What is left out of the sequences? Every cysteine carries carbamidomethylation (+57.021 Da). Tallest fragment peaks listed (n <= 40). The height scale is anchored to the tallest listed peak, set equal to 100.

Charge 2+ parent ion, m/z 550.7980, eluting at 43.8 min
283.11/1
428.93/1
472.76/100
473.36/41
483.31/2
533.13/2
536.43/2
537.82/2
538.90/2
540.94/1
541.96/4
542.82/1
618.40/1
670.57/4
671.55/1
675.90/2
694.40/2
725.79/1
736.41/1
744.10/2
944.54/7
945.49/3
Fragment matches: 944.54 = y9, 472.76 = y9^2, 483.31 = b5, 736.41 = b8, 541.96 = precursor-H2O^2, 945.49 = y9 isotope
Proposed peptides: {"GVPDNPGVAFK": "90%"}
Monoisotopic mass: 1099.5662 Da; Mass error: +13.8 ppm; Intensity explained: 64%; Cleavages seen: 3 of 10; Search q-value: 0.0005; Observed mass: 1099.581 Da

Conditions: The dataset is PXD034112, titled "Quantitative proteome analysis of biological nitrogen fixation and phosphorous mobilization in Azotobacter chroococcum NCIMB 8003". The sample: organism: Azotobacter chroococcum; strain: NCIMB 8003; material: cells. The protein sample was treated with trypsin for digestion. For these measurements the instrument was Orbitrap Fusion and fragmentation was done by CID. The fragment scans are low resolution (about ±0.5 m/z).